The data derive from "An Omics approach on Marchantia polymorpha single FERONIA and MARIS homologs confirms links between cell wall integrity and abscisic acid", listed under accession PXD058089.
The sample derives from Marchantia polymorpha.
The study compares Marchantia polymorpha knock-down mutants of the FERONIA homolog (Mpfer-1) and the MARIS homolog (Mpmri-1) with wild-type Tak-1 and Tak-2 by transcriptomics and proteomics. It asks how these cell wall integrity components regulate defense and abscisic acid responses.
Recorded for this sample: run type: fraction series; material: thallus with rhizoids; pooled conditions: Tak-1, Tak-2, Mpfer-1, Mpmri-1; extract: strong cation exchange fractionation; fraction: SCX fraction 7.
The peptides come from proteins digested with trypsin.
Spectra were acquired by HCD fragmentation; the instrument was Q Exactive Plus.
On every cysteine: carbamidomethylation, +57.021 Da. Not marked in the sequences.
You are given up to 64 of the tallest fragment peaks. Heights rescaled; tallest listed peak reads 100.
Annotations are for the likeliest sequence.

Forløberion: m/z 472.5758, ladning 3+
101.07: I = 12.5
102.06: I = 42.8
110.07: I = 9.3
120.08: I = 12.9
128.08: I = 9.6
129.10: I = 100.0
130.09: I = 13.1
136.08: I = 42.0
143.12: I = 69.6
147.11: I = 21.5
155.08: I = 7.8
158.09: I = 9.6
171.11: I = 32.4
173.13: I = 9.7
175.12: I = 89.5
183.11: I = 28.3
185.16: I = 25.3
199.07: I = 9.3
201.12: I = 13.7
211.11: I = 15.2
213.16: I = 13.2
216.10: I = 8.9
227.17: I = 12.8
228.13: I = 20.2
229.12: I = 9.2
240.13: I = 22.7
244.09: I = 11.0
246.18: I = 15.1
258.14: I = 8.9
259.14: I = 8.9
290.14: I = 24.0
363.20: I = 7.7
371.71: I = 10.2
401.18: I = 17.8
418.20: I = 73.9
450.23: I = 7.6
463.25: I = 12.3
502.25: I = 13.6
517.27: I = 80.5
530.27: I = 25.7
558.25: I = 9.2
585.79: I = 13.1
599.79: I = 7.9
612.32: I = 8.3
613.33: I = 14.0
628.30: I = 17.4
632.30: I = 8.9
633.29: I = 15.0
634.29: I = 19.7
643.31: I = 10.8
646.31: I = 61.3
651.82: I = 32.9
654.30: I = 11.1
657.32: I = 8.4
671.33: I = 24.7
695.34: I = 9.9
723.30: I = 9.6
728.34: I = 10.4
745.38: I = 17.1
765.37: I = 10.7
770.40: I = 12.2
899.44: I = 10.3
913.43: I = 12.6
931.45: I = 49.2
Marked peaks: 101.07 [immonium Q]; 102.06 [immonium E]; 158.09 [y1-17]; 175.12 [y1]; 201.12 [internal-EV-28]; 211.11 [b2-17]; 216.10 [internal-NE-28]; 228.13 [b2]; 229.12 [internal-EV]; 240.13 [internal-EK-18]; 244.09 [internal-NE]; 258.14 [internal-EK]; 259.14 [y4^2+]; 290.14 [y2]; 401.18 [y3-17]; 418.20 [y3]; 450.23 [b8^2+]; 517.27 [y4]; 530.27 [y9^2+]; 585.79 [y10-18^2+]; 628.30 [y5-18]; 643.31 [y11-17^2+]; 646.31 [y5]; 651.82 [y11^2+]; 654.30 [b6-17]; 671.33 [b6]; 745.38 [y6]; 770.40 [b7]; 899.44 [b8]; 913.43 [y8-18]; 931.45 [y8]
First choice: LNEKGEVEVQDR
Confidence: near certain
Chemical formula: C58H98N18O23; Theoretical neutral mass: 1414.7052 Da; Mass error: +0.2 ppm; Matched intensity: 56%; Bonds covered: 10 of 11; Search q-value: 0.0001; Order taken from the database: G5-E6